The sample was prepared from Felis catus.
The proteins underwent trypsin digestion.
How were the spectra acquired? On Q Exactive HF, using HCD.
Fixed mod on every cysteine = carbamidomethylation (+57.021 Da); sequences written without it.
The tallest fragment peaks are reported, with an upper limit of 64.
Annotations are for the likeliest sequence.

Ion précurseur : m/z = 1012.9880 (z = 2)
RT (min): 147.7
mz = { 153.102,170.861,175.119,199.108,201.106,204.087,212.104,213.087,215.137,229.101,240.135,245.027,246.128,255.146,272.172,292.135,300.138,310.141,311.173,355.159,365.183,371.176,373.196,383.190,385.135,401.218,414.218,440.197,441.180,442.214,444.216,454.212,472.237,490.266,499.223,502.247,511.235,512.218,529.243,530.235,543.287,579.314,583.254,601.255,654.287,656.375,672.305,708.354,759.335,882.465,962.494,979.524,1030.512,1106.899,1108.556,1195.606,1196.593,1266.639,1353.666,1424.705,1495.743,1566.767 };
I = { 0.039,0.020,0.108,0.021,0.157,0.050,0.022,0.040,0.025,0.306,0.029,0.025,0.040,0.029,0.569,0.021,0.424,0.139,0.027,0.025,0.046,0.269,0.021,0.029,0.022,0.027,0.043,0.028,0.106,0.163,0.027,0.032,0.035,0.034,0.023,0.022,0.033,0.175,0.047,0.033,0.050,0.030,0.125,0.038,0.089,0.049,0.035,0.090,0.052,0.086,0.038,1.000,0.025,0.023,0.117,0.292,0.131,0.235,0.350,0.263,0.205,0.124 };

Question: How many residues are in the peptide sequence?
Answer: 20 residues.

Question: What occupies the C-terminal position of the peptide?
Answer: Arginine (R).

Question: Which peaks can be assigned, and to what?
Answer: [(175.12, "y(1)"), (272.17, "y(2)"), (401.22, "y(3)"), (543.29, "y(5)"), (656.38, "y(6)"), (882.47, "y(8)"), (979.52, "y(9)"), (1108.56, "y(10)"), (1195.61, "y(11)"), (1266.64, "y(12)"), (1353.67, "y(13)"), (1424.71, "y(14)"), (1495.74, "y(15)"), (1566.77, "y(16)"), (530.24, "b(5)"), (601.26, "b(6)"), (672.31, "b(7)"), (759.34, "b(8)"), (255.15, "y(2)-17"), (962.49, "y(9)-17"), (213.09, "b(2)-18"), (310.14, "b(3)-18"), (441.18, "b(4)-18"), (512.22, "b(5)-18"), (583.25, "b(6)-18"), (654.29, "b(7)-18"), (199.11, "int. TP"), (201.11, "int. PM-28"), (229.10, "int. PM"), (300.14, "int. PMA"), (371.18, "int. PMAA"), (442.21, "int. PMAAA"), (529.24, "int. PMAAAS"), (579.31, "int. PPELAA")]

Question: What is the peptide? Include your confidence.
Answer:
* ETPMAAASASEPPELAAEPR: 0.99